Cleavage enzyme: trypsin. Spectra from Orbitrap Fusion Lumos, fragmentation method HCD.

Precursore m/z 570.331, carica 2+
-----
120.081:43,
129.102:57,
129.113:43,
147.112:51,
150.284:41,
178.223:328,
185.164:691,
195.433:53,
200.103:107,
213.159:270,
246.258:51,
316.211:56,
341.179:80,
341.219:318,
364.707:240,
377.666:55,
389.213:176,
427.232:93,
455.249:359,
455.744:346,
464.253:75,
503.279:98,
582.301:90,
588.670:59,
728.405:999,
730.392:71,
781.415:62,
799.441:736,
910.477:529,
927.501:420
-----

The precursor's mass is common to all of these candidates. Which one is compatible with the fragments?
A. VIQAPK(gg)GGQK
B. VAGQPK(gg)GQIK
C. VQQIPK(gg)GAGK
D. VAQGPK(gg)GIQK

VIQAPK(gg)GGQK, labeled A.

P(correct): 0.99
Labelled peaks:
- 129.102: y1-H2O
- 147.112: y1
- 185.164: a2
- 200.103: int. QA
- 213.159: b2
- 341.219: b3
- 364.707: y6^2+
- 389.213: y4
- 455.744: y8-NH3^2+
- 464.253: y8^2+
- 582.301: int. PK(gg)GGQ
- 728.405: y6
- 799.441: y7
- 910.477: y8-NH3
- 927.501: y8